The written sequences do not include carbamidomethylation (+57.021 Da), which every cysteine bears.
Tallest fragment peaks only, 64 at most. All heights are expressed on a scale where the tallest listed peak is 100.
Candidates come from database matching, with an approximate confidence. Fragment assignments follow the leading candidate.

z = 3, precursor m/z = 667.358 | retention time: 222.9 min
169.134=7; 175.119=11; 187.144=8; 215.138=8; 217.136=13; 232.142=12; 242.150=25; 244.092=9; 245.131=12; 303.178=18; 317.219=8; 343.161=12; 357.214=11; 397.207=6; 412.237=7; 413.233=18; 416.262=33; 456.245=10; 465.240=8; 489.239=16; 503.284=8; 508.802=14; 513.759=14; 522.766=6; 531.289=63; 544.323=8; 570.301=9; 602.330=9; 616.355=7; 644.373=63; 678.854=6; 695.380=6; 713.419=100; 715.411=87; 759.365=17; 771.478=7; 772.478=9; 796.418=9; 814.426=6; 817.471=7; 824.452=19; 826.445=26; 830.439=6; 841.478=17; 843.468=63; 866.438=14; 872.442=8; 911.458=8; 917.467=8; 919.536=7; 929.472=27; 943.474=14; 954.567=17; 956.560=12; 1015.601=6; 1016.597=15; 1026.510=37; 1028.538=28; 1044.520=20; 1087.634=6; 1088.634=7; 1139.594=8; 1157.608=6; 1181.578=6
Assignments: 175.119 [y1+]; 232.142 [y2+]; 303.178 [y3+]; 416.262 [y4+]; 531.289 [y5+]; 644.373 [y6+]; 715.411 [y7+]; 843.468 [y8+]; 956.560 [y9+]; 343.161 [b3+]; 456.245 [b4+]; 814.426 [b8+]; 943.474 [b9+]; 1044.520 [b10+]; 1157.608 [b11+]; 826.445 [y8-NH3+]; 413.233 [y8-H2O++]; 796.418 [b8-H2O+]; 1026.510 [b10-H2O+]; 1139.594 [b11-H2O+]; 187.144 [internal LT-CO]; 215.138 [internal LT]; 242.150 [internal QI]; 244.092 [internal N(deam)Q]
Possible identities:
- VN(deam)QIGSLTETLQAIDLAGR (good)
Modifications: deamidation on N2
Chemical formula: C85H146N24O31
Calculated monoisotopic mass: 1999.0586 Da
Intensity explained: 53%
Bonds covered: 13 of 18
Neutral mass: 1999.052 Da

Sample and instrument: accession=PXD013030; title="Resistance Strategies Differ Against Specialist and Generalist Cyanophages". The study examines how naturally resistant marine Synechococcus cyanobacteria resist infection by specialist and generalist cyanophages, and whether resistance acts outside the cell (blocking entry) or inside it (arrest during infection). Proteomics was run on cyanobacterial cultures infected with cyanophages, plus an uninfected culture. The peptides result from digestion with trypsin. Precursors were fragmented using HCD; instrument: Q Exactive.